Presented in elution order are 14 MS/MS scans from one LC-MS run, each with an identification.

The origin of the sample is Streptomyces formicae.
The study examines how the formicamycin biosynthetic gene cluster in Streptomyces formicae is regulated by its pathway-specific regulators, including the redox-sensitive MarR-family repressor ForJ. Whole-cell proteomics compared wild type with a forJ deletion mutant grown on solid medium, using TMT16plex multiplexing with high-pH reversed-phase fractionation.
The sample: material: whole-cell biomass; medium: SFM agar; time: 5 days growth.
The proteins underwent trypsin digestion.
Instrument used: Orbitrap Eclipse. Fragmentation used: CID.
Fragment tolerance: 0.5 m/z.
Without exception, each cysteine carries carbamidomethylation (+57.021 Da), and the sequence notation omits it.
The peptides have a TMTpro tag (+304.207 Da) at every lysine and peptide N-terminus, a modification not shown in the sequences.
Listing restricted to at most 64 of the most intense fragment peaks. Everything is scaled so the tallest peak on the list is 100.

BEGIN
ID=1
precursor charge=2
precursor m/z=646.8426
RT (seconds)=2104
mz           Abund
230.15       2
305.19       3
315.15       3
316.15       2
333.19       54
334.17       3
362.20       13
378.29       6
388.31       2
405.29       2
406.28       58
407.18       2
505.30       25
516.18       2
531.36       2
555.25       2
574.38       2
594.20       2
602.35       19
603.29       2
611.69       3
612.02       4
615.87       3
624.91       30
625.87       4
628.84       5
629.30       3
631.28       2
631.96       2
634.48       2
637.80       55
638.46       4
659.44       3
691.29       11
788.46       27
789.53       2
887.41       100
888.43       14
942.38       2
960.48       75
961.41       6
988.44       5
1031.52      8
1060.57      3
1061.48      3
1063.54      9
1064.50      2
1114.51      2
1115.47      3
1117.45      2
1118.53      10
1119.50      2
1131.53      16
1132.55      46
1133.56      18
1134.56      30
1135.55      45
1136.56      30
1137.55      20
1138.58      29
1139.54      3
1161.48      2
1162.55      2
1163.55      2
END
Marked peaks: y(3) at 333.19, y(5) at 505.30, y(7) at 691.29, y(9) at 887.41, b(1) at 406.28, b(3) at 602.35, b(4) at 659.44, b(5) at 788.46, b(7) at 960.48, b(8) at 1031.52, b(9) at 1118.53, y(3)-18 at 315.15, a(1) at 378.29, a(3) at 574.38, precursor-18(2+) at 637.80, b(1) 13C at 407.18, b(3) 13C at 603.29, b(5) 13C at 789.53, y(9) 13C at 888.43, b(7) 13C at 961.41, b(9) 13C at 1119.50
Ranked matches: {"TPVGEGDASR": "99%"}
Matched intensity: 57%; Backbone bonds with an ion: 7 of 9; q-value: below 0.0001

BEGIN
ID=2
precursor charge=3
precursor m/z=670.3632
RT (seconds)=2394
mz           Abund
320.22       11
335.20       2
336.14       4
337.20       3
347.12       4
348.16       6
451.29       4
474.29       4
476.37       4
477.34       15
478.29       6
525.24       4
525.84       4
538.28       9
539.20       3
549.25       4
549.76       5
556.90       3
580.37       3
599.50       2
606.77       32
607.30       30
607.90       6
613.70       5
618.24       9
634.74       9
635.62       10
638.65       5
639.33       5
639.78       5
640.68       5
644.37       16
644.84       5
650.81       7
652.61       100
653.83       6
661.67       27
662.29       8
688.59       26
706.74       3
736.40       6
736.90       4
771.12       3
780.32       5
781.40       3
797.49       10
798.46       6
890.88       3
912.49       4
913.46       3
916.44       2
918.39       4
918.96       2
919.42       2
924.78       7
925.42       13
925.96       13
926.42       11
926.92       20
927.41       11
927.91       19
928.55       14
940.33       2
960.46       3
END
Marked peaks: y(1) at 451.29, y(2) at 538.28, y(4) at 797.49, y(5) at 912.49, b(6) at 960.46, b(8)(2+) at 606.77, b(10)(2+) at 736.40, b(3)-17 at 644.37, y(2) 13C at 539.20, y(4) 13C at 798.46
Ranked matches: {"ERAEAVHDQMSK": "99%"}
Matched intensity: 16%; Backbone bonds with an ion: 5 of 11; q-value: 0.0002

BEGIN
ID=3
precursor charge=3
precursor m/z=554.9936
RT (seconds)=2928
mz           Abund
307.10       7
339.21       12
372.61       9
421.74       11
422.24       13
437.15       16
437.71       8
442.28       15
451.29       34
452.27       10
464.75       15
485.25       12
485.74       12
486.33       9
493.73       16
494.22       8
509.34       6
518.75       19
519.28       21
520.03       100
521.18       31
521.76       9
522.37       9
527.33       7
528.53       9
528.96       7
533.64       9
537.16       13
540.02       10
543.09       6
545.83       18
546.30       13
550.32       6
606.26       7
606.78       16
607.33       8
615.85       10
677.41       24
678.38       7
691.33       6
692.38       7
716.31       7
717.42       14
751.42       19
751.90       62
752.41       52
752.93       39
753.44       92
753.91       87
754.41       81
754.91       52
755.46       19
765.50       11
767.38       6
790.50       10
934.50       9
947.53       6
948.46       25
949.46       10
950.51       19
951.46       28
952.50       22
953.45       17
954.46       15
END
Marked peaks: y(1) at 451.29, y(3) at 677.41, y(4) at 790.50, b(4)(2+) at 372.61, b(5)(2+) at 437.15, b(6)(2+) at 493.73, b(8)(2+) at 606.78, y(1) 13C at 452.27, y(3) 13C at 678.38
Ranked matches: {"GRPEELPEK": "90%"}
Matched intensity: 11%; Backbone bonds with an ion: 4 of 8; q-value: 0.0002

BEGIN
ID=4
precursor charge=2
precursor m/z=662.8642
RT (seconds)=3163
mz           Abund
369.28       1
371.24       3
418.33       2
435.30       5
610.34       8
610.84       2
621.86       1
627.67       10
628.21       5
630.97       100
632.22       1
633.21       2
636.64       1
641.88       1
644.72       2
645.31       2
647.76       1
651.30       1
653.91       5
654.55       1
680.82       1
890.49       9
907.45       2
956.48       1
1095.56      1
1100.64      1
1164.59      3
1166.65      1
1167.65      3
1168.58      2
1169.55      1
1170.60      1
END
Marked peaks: y(3) at 435.30, b(6) at 890.49, precursor-18(2+) at 653.91
Ranked matches: {"LSQAADIM(+15.99)R": "90%"}
Matched intensity: 11%; Backbone bonds with an ion: 1 of 8; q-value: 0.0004

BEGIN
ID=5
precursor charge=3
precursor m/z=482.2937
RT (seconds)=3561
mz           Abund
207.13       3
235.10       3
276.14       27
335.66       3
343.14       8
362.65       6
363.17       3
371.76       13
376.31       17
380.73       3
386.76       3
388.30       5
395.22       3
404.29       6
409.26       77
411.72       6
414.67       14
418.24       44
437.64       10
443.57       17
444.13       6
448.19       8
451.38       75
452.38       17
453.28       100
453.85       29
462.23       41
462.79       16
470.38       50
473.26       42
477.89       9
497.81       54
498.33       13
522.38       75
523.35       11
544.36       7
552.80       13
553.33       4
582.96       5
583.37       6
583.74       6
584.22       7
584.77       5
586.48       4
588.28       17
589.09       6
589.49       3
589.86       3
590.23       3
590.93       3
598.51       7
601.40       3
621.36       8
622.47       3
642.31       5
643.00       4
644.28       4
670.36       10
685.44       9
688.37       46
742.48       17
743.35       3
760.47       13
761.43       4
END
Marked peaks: y(1) at 451.38, y(2) at 522.38, y(3) at 685.44, y(4)(2+) at 386.76, b(1) at 376.31, b(2) at 473.26, b(3) at 586.48, b(5) at 760.47, b(5)(2+) at 380.73, b(6)(2+) at 462.23, b(7)(2+) at 497.81, y(6)-18(2+) at 477.89, b(5)-18 at 742.48, b(5)-18(2+) at 371.76, b(6)-18(2+) at 453.28, y(1) 13C at 452.38, y(2) 13C at 523.35, b(5)-18 13C at 743.35, b(5) 13C at 761.43
Ranked matches: {"APISSYAK": "99%"}
Matched intensity: 49%; Backbone bonds with an ion: 7 of 7; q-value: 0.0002

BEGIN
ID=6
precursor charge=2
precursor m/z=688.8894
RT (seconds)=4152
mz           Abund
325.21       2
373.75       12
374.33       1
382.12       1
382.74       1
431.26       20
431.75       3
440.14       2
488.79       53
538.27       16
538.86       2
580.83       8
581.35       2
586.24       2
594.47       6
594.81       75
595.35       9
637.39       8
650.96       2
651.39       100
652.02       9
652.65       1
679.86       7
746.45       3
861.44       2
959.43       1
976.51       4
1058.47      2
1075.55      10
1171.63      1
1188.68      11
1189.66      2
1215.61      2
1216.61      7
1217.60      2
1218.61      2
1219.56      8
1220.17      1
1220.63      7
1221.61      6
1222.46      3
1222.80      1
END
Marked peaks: b(5) at 861.44, b(5)(2+) at 431.26, b(6) at 976.51, b(6)(2+) at 488.79, b(7) at 1075.55, b(7)(2+) at 538.27, b(8) at 1188.68, b(8)(2+) at 594.81, b(9)(2+) at 651.39, b(6)-17 at 959.43, b(7)-17 at 1058.47, b(8)-17 at 1171.63, precursor-18(2+) at 679.86, b(8) 13C at 1189.66
Ranked matches: {"RLGDDDVLLG": "99%"}
Matched intensity: 73%; Backbone bonds with an ion: 5 of 9; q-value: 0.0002

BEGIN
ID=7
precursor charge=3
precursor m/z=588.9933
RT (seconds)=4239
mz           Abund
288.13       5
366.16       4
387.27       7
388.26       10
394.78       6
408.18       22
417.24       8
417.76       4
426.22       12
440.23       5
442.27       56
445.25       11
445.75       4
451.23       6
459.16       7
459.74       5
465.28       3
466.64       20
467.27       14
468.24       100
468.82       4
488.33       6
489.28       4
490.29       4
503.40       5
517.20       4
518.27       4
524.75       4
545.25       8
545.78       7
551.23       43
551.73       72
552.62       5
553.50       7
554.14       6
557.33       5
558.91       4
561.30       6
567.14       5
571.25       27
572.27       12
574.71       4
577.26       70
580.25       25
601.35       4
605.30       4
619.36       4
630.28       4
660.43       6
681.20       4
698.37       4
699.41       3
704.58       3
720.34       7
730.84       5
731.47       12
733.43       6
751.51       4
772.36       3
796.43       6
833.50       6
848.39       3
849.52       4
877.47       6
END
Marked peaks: y(2) at 288.13, y(3) at 387.27, y(4) at 488.33, y(7) at 733.43, y(8) at 848.39, b(3) at 660.43, b(4) at 731.47, b(8)(2+) at 545.25, y(5)-18 at 571.25, b(9)-18(2+) or b(9)-17(2+) at 580.25, y(5)-18 13C at 572.27
Ranked matches: {"IELAGEDGSTTVLR": "90%"}
Matched intensity: 16%; Backbone bonds with an ion: 8 of 13; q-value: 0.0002

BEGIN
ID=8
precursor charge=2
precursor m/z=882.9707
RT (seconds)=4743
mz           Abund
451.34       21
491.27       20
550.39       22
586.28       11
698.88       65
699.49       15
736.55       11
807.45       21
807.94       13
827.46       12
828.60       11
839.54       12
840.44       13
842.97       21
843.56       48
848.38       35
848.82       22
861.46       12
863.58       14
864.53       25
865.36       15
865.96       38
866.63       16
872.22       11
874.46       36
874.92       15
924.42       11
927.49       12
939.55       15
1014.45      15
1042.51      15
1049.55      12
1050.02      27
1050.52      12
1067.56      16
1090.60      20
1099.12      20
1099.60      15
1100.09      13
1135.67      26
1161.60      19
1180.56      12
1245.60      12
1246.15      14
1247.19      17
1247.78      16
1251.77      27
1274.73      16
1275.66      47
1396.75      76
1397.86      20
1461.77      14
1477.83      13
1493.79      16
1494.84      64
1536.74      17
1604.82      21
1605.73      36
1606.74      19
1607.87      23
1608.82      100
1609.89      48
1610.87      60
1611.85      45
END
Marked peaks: y(6) at 586.28, y(7) at 699.49, y(8) at 827.46, y(12) at 1274.73, b(1) at 491.27, b(4) at 839.54, b(11) at 1493.79, b(6)-17 at 1049.55, b(7)-18 at 1161.60
Ranked matches: {"WNAYVQLAGGEPR": "90%"}
Matched intensity: 9%; Backbone bonds with an ion: 6 of 12; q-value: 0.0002

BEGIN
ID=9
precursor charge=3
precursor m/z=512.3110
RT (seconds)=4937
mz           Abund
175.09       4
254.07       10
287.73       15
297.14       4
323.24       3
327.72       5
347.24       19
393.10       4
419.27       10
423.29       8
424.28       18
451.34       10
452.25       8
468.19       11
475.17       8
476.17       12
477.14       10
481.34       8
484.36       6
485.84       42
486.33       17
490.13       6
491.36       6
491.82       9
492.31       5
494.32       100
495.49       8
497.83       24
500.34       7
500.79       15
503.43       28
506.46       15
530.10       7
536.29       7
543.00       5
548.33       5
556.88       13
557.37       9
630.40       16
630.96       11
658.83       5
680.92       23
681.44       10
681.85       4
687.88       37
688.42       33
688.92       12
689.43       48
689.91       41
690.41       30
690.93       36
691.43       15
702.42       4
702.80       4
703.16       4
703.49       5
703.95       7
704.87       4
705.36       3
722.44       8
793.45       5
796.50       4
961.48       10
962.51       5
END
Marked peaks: y(1) at 175.09, y(3) at 423.29, y(4) at 536.29, y(5) at 722.44, y(6) at 793.45, y(8) at 961.48, y(8)(2+) at 481.34, b(2)(2+) at 287.73, b(6)(2+) at 500.79, b(7)(2+) at 556.88, b(8)(2+) at 630.40, b(9)(2+) at 680.92, precursor-18(3+) at 506.46, y(8) 13C at 962.51
Ranked matches: {"IRPAAWIFTR": "99%"}
Matched intensity: 17%; Backbone bonds with an ion: 7 of 9; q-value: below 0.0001

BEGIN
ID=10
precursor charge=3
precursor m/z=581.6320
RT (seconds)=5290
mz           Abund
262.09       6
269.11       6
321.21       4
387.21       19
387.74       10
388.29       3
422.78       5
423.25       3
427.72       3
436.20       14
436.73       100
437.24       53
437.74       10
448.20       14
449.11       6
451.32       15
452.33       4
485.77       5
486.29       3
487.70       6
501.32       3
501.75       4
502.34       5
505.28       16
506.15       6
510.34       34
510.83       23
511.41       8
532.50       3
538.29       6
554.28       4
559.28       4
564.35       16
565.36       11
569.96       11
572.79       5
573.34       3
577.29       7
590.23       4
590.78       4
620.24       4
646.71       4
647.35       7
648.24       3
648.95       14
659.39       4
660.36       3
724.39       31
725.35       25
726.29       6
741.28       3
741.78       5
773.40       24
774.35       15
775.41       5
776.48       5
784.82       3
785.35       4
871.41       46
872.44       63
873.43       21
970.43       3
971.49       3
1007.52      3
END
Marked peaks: y(2) at 262.09, y(3) at 448.20, y(4) at 577.29, y(5) at 724.39, y(6) at 871.41, y(6)(2+) at 436.20, y(7) at 970.43, y(7)(2+) at 485.77, b(2) at 505.28, b(4) at 659.39, b(5) at 773.40, b(5)(2+) at 387.21, b(6) at 872.44, b(6)(2+) at 437.24, b(7)(2+) at 510.34, y(4)-18 at 559.28, y(3) 13C at 449.11, b(2) 13C at 506.15, b(5) 13C at 774.35, b(6) 13C at 873.43
Ranked matches: {"AEPGNVFFEWSR": "99%"}
Matched intensity: 51%; Backbone bonds with an ion: 8 of 11; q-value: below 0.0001

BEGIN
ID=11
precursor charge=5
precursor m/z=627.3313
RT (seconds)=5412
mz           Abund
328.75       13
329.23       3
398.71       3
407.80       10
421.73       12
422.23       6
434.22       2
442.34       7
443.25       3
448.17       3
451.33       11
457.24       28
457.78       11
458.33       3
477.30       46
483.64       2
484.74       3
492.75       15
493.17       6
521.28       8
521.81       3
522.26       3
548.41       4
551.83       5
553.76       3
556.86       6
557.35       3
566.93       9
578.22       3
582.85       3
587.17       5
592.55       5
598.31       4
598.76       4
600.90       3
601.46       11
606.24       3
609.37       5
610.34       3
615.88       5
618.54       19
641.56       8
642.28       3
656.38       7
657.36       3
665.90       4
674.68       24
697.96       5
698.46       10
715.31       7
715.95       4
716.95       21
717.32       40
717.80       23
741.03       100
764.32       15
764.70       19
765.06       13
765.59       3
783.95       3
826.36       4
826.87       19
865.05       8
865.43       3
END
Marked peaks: y(6) at 715.31, y(19)(3+) at 717.32, y(20)(3+) at 741.03, y(21)(3+) at 764.70, b(1) at 442.34, b(3) at 656.38, b(3)(2+) at 328.75, b(4)(2+) at 421.73, b(5)(2+) at 457.24, b(6)(2+) at 492.75, y(6)-17 or y(18)(3+) at 698.46, b(3) 13C at 657.36
Ranked matches: {"HVDWAAGAVELLDEARPWPETGRPR": "99%"}
Matched intensity: 40%; Backbone bonds with an ion: 6 of 24; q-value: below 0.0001

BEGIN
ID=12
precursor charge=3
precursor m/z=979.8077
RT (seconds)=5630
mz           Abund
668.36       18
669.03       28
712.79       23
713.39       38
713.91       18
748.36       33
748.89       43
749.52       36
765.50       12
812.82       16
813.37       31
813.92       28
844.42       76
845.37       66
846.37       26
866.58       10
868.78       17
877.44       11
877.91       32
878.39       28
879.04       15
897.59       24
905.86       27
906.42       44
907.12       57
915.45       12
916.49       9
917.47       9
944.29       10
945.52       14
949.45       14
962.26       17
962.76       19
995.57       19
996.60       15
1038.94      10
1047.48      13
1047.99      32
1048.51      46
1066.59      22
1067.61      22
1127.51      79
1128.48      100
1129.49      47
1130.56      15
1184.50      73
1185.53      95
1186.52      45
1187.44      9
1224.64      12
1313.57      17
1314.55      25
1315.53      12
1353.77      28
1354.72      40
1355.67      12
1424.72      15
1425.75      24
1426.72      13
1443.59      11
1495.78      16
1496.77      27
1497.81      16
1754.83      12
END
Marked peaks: y(7) at 844.42, y(8) at 915.45, y(10) at 1127.51, y(11) at 1184.50, y(12) at 1313.57, b(4) at 765.50, b(5) at 866.58, b(6) at 995.57, b(7) at 1066.59, b(9) at 1224.64, b(11) at 1424.72, b(12) at 1495.78, b(12)(2+) at 748.89, b(13)(2+) at 813.37, b(14)(2+) at 877.91, b(15)(2+) at 906.42, b(18)(2+) at 1047.99, b(7)-18 at 1048.51, b(16)-18(2+) at 945.52, b(10) or b(23)(2+) at 1353.77, b(6) 13C at 996.60
Ranked matches: {"LFSLTEAGTEAAEEGPDAPWEEAGR": "99%"}
Matched intensity: 36%; Backbone bonds with an ion: 12 of 24; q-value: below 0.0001

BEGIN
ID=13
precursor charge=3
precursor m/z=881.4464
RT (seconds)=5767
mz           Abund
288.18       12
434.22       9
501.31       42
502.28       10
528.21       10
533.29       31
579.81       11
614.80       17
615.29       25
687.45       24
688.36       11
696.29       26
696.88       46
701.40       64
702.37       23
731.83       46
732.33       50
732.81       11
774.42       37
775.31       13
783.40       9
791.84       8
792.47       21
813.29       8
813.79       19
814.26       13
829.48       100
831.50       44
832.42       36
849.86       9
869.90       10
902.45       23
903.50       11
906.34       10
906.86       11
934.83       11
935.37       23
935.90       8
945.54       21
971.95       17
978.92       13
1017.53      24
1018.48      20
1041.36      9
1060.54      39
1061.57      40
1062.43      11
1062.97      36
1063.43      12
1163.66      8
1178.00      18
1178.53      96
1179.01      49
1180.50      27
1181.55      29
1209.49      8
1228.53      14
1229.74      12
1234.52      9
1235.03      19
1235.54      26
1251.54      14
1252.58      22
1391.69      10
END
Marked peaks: y(2) at 288.18, y(4) at 501.31, y(6) at 774.42, y(7) at 831.50, y(8) at 902.45, y(9) at 1017.53, y(10) at 1180.50, y(11) at 1251.54, y(14)(2+) at 791.84, y(15)(2+) at 849.86, y(17)(2+) at 971.95, b(1) at 434.22, b(2) at 533.29, b(4) at 701.40, b(6) at 945.54, b(7) at 1060.54, b(9) at 1228.53, b(10) at 1391.69, b(10)(2+) at 696.29, b(11)(2+) at 732.33, b(14)(2+) at 906.34, b(15)(2+) at 934.83, b(16)(2+) at 978.92, b(19)(2+) at 1178.53, y(5) or b(10)-18(2+) at 687.45, b(20)(2+) or y(11)-17 at 1234.52, y(4) 13C at 502.28, b(4) 13C at 702.37, y(6) 13C at 775.31, y(8) 13C at 903.50
Ranked matches: {"EVPAPFDPAYAYDAGSWNVLR": "99%"}
Matched intensity: 50%; Backbone bonds with an ion: 15 of 20; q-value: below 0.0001

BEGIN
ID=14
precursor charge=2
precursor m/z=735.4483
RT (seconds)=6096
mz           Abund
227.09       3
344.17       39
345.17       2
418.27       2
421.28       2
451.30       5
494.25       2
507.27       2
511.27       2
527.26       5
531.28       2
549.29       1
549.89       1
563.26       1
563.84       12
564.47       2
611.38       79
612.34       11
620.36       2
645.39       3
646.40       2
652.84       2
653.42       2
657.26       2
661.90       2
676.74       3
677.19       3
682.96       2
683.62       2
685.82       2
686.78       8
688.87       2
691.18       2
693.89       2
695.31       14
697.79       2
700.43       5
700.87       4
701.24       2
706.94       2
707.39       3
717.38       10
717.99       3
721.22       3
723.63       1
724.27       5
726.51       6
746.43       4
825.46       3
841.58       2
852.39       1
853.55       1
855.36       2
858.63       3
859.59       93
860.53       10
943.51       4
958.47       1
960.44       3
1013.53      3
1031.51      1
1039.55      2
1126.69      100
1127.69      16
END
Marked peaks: y(3) at 344.17, y(6) at 611.38, y(8) at 825.46, b(3) at 645.39, b(4) at 746.43, b(5) at 859.59, b(7) at 1013.53, b(8) at 1126.69, b(5)-18 at 841.58, precursor-18(2+) at 726.51, y(6) 13C at 612.34, b(3) 13C at 646.40, b(5) 13C at 860.53, b(8) 13C at 1127.69
Ranked matches: {"IQVTLPGLPEV": "99%"}
Matched intensity: 71%; Backbone bonds with an ion: 5 of 10; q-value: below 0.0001